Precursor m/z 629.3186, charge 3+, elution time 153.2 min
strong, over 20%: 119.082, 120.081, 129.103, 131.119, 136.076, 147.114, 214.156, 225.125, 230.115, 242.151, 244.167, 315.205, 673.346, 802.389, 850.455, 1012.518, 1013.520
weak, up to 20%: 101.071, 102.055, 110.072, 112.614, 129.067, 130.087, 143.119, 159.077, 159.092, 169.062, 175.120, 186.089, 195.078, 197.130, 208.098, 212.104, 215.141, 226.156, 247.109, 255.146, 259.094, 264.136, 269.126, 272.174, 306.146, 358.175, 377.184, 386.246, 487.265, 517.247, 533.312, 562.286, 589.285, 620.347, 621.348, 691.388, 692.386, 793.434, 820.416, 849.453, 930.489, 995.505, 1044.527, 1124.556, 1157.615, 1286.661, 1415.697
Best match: TQQIEELNKEWTNPR [secure, 99%]
Formula: C81H128N24O28 | Calculated mass: 1884.9330 Da | Backbone bonds with an ion: 12 of 14 | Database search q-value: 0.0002 | Measured neutral mass: 1884.934 Da
Interpreted peaks: y1 175.120; y2 272.174; y4 487.265; y5 673.346; y6 802.389; y7 930.489; y8 1044.527; y9 1157.615; y10 1286.661; y11 1415.697; b2 230.115; b3 358.175; y2-17 255.146; y13-17^2 820.416; b2-18 212.104; imm(Q) 101.071; imm(E) 102.055; imm(W) 159.092

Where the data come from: Recorded for this sample: organism: human gut metagenome; material: feces; clinical group: healthy. The digesting enzyme was trypsin. Recorded with HCD fragmentation (instrument: orbitrap).